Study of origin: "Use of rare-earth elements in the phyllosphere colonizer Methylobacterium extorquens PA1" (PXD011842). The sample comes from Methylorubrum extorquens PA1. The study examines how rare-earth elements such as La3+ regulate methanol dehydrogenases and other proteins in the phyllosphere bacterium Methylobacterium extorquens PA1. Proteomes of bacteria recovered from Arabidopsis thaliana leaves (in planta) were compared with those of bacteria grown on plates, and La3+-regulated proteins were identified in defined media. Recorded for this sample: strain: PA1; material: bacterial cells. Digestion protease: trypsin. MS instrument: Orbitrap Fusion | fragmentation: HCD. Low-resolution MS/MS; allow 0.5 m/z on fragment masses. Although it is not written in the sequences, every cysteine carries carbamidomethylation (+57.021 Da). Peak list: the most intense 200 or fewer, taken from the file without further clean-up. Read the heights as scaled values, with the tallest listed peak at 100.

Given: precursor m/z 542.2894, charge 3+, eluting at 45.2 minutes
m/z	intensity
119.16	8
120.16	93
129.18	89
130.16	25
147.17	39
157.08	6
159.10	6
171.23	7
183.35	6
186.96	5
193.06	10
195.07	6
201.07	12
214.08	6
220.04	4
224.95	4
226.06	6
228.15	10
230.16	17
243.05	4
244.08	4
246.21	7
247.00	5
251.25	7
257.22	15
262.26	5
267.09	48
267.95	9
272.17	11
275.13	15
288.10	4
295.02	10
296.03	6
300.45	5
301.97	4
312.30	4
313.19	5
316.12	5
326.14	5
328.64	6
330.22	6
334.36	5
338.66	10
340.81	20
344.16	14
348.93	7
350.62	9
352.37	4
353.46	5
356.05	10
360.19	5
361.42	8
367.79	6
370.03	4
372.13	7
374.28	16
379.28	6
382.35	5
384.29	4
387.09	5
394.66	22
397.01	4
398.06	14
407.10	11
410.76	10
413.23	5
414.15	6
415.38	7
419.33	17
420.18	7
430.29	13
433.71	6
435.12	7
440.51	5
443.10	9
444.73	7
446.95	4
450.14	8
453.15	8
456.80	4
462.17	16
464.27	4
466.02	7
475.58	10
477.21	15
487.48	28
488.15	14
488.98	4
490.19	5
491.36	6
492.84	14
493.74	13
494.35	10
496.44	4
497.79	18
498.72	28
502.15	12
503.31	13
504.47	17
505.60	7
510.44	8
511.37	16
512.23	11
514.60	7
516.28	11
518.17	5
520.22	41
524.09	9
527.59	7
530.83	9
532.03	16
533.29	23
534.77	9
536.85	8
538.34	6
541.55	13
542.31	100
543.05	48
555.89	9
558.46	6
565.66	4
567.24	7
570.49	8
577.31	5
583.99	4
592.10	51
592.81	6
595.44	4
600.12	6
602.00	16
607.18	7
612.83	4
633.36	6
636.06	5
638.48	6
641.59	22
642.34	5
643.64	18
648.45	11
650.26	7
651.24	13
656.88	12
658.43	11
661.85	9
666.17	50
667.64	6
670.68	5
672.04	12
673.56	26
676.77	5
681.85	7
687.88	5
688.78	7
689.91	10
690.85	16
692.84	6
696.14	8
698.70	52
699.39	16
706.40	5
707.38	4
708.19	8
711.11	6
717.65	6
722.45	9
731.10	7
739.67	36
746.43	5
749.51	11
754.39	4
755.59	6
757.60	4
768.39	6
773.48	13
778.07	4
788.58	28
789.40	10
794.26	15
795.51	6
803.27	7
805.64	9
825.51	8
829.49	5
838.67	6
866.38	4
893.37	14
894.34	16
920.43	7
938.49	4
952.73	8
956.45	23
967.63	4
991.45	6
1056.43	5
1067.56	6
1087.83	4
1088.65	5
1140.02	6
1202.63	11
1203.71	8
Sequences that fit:
#1 FFKDLGEDDALVKK (prob. 99%)
Mods: none | Formula: C75H117N17O23 | Backbone bonds with an ion: 12 of 13 | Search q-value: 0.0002
Annotation:
120.16  imm(F)
129.18  y1-H2O
147.17  y1
267.09  a2
275.13  y2
374.28  y3
419.33  b7(2+)
487.48  y4
488.15  y9(2+)
538.34  b4
558.46  y5
602.00  y11(2+)
666.17  y12(2+)
673.56  y6
739.67  y13(2+)
788.58  y7
789.40  y7 iso1
1067.56  b9
1087.83  y10
1202.63  y11
1203.71  y11 iso1